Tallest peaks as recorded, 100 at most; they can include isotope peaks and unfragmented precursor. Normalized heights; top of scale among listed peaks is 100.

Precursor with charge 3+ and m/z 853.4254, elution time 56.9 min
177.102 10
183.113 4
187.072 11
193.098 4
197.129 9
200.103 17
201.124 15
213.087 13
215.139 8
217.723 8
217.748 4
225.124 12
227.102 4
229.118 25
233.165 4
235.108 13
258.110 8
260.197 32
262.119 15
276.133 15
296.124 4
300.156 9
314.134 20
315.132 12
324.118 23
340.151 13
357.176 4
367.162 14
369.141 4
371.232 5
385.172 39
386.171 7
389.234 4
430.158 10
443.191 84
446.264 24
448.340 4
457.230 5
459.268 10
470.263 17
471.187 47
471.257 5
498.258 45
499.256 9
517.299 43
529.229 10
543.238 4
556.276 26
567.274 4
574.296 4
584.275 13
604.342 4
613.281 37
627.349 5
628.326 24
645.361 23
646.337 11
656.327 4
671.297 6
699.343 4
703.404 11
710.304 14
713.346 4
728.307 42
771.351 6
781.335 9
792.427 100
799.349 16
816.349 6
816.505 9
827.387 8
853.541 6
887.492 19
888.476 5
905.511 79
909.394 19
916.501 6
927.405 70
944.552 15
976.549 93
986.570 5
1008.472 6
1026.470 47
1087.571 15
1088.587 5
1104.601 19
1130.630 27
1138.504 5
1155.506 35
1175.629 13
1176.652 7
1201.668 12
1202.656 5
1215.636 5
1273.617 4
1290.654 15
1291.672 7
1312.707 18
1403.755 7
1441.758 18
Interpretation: PDTAIDDAQVELDAQALFQAGELK
Estimated probability: 99%
Mods: none
Formula: C111H176N28O41
Mass error: -0.2 ppm
Protein match: Annexin A5 (Anxa5, P48036)
Cleavage: one end was not made by the enzyme
Order taken from the database: P1-D2, L23-K24
Peaks accounted for:
187.072	internal DA
200.103	internal AQ
201.124	internal ID-CO
213.087	b2
229.118	internal ID
258.110	internal AGE
260.197	y2
276.133	internal FQ
296.124	b3-H2O
300.156	internal AID
314.134	b3
315.132	internal DAQ
357.176	a4
367.162	b4-H2O
371.232	y3-H2O
385.172	b4
386.171	b4 iso1
389.234	y3
430.158	internal DDAQ
446.264	y4
457.230	internal VELD
470.263	a5
498.258	b5
517.299	y5
613.281	b6
627.349	y6-H2O
628.326	y6-NH3
645.361	y6
710.304	b7-H2O
728.307	b7
771.351	a8
781.335	b8-H2O
792.427	y7
799.349	b8
887.492	y8-H2O
888.476	y8-NH3
905.511	y8
909.394	b9-H2O
927.405	b9
976.549	y9
1008.472	b10-H2O
1026.470	b10
1104.601	y10
1138.504	b11-NH3
1155.506	b11
1175.629	y11
1290.654	y12
1403.755	y13

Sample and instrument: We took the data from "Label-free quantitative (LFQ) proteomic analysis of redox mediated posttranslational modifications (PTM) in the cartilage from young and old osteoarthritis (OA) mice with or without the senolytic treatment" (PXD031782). Material from Mus musculus was analysed. Recorded for this sample: strain: C57BL/6; material: knee joint cartilage; health: osteoarthritis (anterior cruciate ligament transection). Digestion enzyme: trypsin. The mass spectrometer used for acquisition was Q Exactive HF.